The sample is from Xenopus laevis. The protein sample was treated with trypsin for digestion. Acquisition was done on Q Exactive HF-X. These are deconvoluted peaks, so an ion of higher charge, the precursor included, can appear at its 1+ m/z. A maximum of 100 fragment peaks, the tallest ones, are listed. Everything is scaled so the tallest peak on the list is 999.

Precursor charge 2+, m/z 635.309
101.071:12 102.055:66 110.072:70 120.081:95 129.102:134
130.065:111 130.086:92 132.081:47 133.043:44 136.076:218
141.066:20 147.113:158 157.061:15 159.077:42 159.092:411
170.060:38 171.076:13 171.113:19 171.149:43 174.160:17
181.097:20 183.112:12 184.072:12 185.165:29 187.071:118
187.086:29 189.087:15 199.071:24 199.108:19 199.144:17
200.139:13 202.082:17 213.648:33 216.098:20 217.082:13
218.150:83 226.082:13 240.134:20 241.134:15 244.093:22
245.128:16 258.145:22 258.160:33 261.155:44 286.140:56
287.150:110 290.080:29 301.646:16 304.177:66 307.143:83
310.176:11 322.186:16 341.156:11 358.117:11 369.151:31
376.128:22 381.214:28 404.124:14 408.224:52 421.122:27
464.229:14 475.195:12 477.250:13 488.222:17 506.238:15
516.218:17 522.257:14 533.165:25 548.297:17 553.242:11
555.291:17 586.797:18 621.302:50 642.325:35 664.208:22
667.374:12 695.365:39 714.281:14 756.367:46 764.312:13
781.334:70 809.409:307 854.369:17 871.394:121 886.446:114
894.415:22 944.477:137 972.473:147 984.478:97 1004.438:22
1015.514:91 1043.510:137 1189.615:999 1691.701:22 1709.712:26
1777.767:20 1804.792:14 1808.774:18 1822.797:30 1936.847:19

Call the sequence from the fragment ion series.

Given a precursor m/z of 635.309 and a charge of 2+, the neutral mass equals 1268.603 Da.

With water plus a proton (19.018) as the starting point, the y ladder from the C-terminus reads:
y1 147.113: +128.095 = K
y ion 261.155: +114.042 = a gap consistent with N, or G + G
y ion 408.224: +147.069 = F
y ion 555.291: +147.067 = F
y ion 642.325: +87.034 = S
y ion 756.367: +114.042 = N
y ion 871.394: +115.027 = D
y ion 984.478: +113.084 = L/I
Last y -> MH+ (whole peptide): 285.13 = a gap (could be E + R, or V + W, in either order)

For the b series, read from the N-terminus and start from a proton (1.007):
b ion 187.071: +186.064 = a gap (could be W, or A + D, or E + G, in either order)
b ion 286.140: +99.069 = V

Putting the steps together: <gap 186.064>VLDNSFF<gap 114.042>K. This is not a full sequence. L is written for L/I.

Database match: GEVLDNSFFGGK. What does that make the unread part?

GE accounts for the 186.064 gap (calc. 186.064).
GG accounts for the 114.042 gap (calc. 114.043).
Total: 1268.604 Da calculated, 1268.603 Da from the precursor.

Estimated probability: 0.99
Assignments: {"immonium E": 102.055, "immonium F": 120.081, "y1-H2O": 129.102, "y1-NH3": 130.086, "y1": 147.113, "a2": 159.077, "b2": 187.071, "a3": 258.145, "y3": 261.155, "b3": 286.140, "b4-H2O": 381.214, "y4": 408.224, "y5": 555.291, "y6": 642.325, "y7": 756.367, "y8-NH3": 854.369, "y8": 871.394, "y9": 984.478}